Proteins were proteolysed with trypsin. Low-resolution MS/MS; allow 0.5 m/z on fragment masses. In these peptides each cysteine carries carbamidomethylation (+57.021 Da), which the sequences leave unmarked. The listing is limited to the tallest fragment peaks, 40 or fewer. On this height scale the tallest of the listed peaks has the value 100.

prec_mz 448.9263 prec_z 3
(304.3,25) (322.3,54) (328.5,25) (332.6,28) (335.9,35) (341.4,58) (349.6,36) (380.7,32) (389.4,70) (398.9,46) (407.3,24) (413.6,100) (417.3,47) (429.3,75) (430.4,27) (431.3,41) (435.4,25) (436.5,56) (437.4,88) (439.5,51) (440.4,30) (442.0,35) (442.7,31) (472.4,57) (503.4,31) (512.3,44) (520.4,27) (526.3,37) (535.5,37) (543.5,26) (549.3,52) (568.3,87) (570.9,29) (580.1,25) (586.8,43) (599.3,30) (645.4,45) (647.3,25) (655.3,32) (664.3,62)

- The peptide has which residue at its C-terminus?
  Residue: arginine (R).

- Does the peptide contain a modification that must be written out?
  No, none.

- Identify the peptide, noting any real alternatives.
  1. ATKPAVLDNLFR, 0.99

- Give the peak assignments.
  b6 568.3
y6^2 389.4
y5 664.3
b7^2 341.4
y2 322.3
y4 549.3
b8^2 398.9
b10^2 512.3
y10^2 586.8
y3 435.4
y5-NH3 647.3

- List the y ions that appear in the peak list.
  y2, y3, y4, y5, y6 and y10.